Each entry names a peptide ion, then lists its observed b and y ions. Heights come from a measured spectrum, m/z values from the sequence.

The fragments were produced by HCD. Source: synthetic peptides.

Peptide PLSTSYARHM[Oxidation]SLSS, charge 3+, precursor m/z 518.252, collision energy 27
728.348 390 "y13++"
724.354 130 "b13++"
680.838 190 "b12++"
677.292 10 "y6"
671.806 999 "y12++"
628.290 90 "y11++"
624.296 260 "b11++"
580.779 70 "b10++"
577.767 30 "y10++"
540.233 20 "y5"
507.262 70 "b9++"
486.256 10 "b5"
417.200 40 "y7++"
298.176 40 "b3"
211.144 230 "b2"
193.082 220 "y2"
106.050 120 "y1"

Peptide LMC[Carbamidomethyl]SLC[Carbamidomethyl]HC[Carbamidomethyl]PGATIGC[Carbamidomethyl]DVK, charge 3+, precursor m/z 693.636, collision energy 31
1314.593 100 "y12"
1177.534 210 "y11"
1062.399 60 "b8"
1017.503 999 "y10"
983.409 240 "y17++"
920.451 210 "y9"
917.889 729 "y16++"
863.429 160 "y8"
837.873 320 "y15++"
794.357 90 "y14++"
792.392 410 "y7"
737.815 160 "y13++"
691.344 290 "y6"
657.800 100 "y12++"
578.260 649 "y5"
521.239 110 "y4"
509.255 120 "y10++"
405.162 160 "b3"
361.208 70 "y3"
246.181 410 "y2"
245.132 330 "b2"
147.113 330 "y1"

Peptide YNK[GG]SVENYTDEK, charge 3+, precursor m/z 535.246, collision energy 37
898.379 180 "y7"
835.394 100 "b6"
769.336 370 "y6"
706.352 100 "b5"
655.293 290 "y5"
607.283 180 "b4"
520.251 180 "b3"
492.230 769 "y4"
391.182 490 "y3"
278.114 340 "b2"
276.155 999 "y2"
147.113 639 "y1"

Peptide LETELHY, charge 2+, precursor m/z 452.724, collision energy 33
791.357 210 "y6"
662.314 539 "y5"
561.267 70 "y4"
473.224 20 "b4"
432.224 260 "y3"
362.187 30 "b6++"
344.182 40 "b3"
319.140 999 "y2"
243.134 300 "b2"
182.081 70 "y1"

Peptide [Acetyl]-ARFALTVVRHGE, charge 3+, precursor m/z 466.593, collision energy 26
801.462 150 "b7"
797.426 310 "y7"
702.393 460 "b6"
696.379 509 "y6"
625.859 90 "b11++"
601.346 749 "b5"
597.310 999 "y5"
564.812 40 "y10++"
528.819 320 "b9++"
498.242 270 "y4"
491.277 30 "y9++"
488.262 619 "b4"
455.759 60 "y8++"
417.224 110 "b3"
399.217 350 "y7++"
351.700 150 "b6++"
348.693 230 "y6++"
342.141 100 "y3"
299.159 160 "y5++"
270.156 30 "b2"
244.634 30 "b4++"
205.082 210 "y2"
148.060 70 "y1"

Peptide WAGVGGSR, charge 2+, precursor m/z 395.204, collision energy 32
603.321 779 "y7"
532.284 999 "y6"
475.262 180 "y5"
376.194 380 "y4"
319.172 40 "y3"
315.145 80 "b3"
262.151 20 "y2"
258.124 130 "b2"
175.119 160 "y1"

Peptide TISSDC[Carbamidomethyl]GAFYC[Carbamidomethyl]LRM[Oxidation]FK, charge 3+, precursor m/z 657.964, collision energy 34
1583.680 33 "y12"
1468.653 43 "y11"
1308.623 185 "y10"
1251.601 130 "y9"
1180.564 391 "y8"
1033.496 456 "y7"
879.376 999 "y14++"
870.432 402 "y6"
835.860 239 "y13++"
792.344 206 "y12++"
734.830 576 "y11++"
710.402 174 "y5"
654.815 271 "y10++"
626.304 163 "y9++"
597.318 185 "y4"
590.786 195 "y8++"
517.252 43 "y7++"
441.217 98 "y3"
435.720 33 "y6++"
302.171 98 "b3"
294.181 163 "y2"
215.139 923 "b2"
147.113 304 "y1"

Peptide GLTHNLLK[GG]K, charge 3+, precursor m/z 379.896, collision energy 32
749.430 430 "b7"
729.462 350 "y5"
636.346 929 "b6"
615.419 559 "y4"
540.830 210 "y8++"
523.262 809 "b5"
502.335 290 "y3"
484.288 250 "y7++"
433.764 480 "y6++"
409.219 270 "b4"
389.251 619 "y2"
272.160 130 "b3"
171.113 999 "b2"
147.113 979 "y1"

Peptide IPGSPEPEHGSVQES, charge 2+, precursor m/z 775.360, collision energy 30
1436.629 79 "y14"
1339.576 238 "y13"
1315.628 34 "b13"
1282.555 68 "y12"
1195.523 500 "y11"
1187.569 159 "b12"
1098.470 34 "y10"
1088.501 57 "b11"
1001.469 34 "b10"
969.427 340 "y9"
944.447 102 "b9"
807.388 45 "b8"
743.332 159 "y7"
722.839 318 "b14++"
718.818 999 "y14++"
670.292 23 "y13++"
658.318 352 "b13++"
641.781 23 "y12++"
606.273 23 "y6"
598.265 114 "y11++"
594.288 125 "b12++"
581.293 159 "b6"
544.754 148 "b11++"
501.238 79 "b10++"
462.219 23 "y4"
363.151 148 "y3"
355.198 340 "b4"
268.166 68 "b3"
235.092 45 "y2"
211.144 159 "b2"
106.050 57 "y1"